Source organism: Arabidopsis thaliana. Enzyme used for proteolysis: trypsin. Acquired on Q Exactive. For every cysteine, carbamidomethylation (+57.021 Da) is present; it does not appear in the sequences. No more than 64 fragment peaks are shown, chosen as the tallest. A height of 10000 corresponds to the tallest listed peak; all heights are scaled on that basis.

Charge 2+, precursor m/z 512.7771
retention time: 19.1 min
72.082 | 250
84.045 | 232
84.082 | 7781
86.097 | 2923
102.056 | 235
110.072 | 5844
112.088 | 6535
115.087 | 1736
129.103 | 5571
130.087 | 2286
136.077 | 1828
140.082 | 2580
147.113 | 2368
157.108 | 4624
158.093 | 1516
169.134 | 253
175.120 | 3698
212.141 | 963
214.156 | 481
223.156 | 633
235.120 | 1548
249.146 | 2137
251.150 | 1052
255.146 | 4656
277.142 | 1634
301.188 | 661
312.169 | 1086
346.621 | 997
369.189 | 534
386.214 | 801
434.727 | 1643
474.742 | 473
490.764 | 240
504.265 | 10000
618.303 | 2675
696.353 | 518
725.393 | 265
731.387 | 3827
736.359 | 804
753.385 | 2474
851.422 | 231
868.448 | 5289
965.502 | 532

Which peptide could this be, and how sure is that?
RHLMTGGPR [99%]

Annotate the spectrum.
175.120: y1, 386.214: y4, 618.303: y6, 731.387: y7, 868.448: y8, 434.727: y8++, 696.353: b6, 753.385: b7, 157.108: y1-H2O, 158.093: y1-NH3, 255.146: y2-NH3, 312.169: y3-NH3, 369.189: y4-NH3, 851.422: y8-NH3, 277.142: b2-NH3, 736.359: b7-NH3, 504.265: precursor-NH3++, 223.156: internal HL-CO, 251.150: internal HL, 86.097: L/I immonium, 110.072: H immonium, 112.088: R-NH3 immonium

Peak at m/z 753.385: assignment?
Peak m/z 753.385 -> b7: the first 7 residues (RHLMTGG), charge 1+.

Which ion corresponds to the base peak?
m/z 504.265, ion precursor-NH3++, the whole peptide after loss of ammonia.

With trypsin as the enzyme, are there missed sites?
1, C-terminal to R1.